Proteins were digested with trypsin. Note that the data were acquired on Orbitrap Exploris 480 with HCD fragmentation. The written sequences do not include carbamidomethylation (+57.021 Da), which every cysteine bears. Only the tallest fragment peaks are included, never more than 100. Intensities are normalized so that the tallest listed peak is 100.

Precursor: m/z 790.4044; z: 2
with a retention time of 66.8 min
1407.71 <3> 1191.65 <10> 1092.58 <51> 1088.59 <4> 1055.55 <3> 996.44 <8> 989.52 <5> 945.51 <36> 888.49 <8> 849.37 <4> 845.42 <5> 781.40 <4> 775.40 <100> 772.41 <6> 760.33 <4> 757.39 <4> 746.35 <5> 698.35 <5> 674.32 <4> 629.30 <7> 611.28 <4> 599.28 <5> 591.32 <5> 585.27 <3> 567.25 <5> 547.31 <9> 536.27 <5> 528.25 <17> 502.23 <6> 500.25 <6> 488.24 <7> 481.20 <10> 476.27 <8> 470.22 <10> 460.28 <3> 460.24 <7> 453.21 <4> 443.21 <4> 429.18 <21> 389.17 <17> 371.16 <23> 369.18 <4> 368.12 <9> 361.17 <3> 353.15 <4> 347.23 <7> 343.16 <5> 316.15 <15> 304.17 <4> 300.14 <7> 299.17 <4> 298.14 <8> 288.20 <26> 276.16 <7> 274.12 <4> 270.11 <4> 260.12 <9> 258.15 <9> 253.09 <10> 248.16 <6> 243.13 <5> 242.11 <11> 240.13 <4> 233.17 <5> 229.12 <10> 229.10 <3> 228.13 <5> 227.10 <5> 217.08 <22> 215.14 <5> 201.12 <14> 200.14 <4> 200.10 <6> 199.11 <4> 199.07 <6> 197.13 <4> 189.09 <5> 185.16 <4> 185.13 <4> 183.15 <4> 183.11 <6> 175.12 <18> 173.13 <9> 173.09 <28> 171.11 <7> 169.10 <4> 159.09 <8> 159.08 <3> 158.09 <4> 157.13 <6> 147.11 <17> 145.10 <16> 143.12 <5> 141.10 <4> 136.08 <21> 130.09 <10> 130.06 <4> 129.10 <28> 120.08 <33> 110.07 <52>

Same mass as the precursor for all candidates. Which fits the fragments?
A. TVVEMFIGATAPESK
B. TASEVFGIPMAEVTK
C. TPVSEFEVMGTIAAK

Answer: B

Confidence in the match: 0.99
Matched peaks: y7 at 775.40, y10 at 1092.58, y9 at 945.51, imm. F at 120.08, b2 at 173.09, y1-H2O at 129.10, b4-H2O at 371.16, internal-SE at 217.08, internal-PMAE at 429.18, y1 at 147.11, internal-PMAEV at 528.25, b4 at 389.17, a2 at 145.10, internal-SEV at 316.15, internal-VT at 201.12, b3-H2O at 242.11, b5-H2O at 470.22, y1-NH3 at 130.09, y11 at 1191.65, internal-EV at 229.12, internal-VT-CO at 173.13, b3 at 260.12, y5 at 547.31, y4 at 476.27, y8 at 888.49, internal-SEV-H2O at 298.14, b5 at 488.24, internal-PMAEVT at 629.30, a5 at 460.24, internal-GI at 171.11, internal-PMA at 300.14, y3 at 347.23, internal-SE-H2O at 199.07, internal-VT-H2O at 183.11, y2 at 248.16, internal-GI-CO at 143.12, internal-SE-CO at 189.09, b7-H2O at 674.32, internal-VFG at 304.17, y7-H2O at 757.39, precursor-H2O++ at 781.40, internal-PM at 229.10, internal-AS at 159.08, a4 at 361.17, y13 at 1407.71